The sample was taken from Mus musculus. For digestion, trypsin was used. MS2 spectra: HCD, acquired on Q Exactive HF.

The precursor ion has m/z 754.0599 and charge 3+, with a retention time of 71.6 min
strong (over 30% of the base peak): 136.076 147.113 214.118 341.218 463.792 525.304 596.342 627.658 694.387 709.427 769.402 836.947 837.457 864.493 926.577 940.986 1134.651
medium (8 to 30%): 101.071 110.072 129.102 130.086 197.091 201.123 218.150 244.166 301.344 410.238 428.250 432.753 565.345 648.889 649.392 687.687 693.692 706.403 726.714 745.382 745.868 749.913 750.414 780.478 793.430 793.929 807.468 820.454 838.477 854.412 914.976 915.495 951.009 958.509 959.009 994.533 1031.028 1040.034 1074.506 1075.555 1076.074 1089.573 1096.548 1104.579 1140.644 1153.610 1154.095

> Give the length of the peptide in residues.
The peptide is 23 residues long.

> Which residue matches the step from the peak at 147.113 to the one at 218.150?
A residue mass of 71.037, that of alanine (A), matches the observed gap of 71.037.

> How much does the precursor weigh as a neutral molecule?
Computed: 2259.158 Da. Method: (m/z − 1.00728) × 3.

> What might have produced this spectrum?
#1 VNMSGVSSSN[+0.9840]GVVDPRATAVLAK (0.98)

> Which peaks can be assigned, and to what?
129.102 -> y1-H2O, 130.086 -> y1-NH3, 147.113 -> y1, 197.091 -> b2-NH3, 201.123 -> y2-NH3, 214.118 -> b2, 218.150 -> y2, 463.792 -> y9^2, 648.889 -> y13^2, 649.392 -> y13^2 M+1, 706.403 -> y14^2, 749.913 -> y15^2, 750.414 -> y15^2 M+1, 793.430 -> y16^2, 793.929 -> y16^2 M+1, 836.947 -> y17^2, 926.577 -> y9, 958.509 -> y20^2, 959.009 -> y20^2 M+1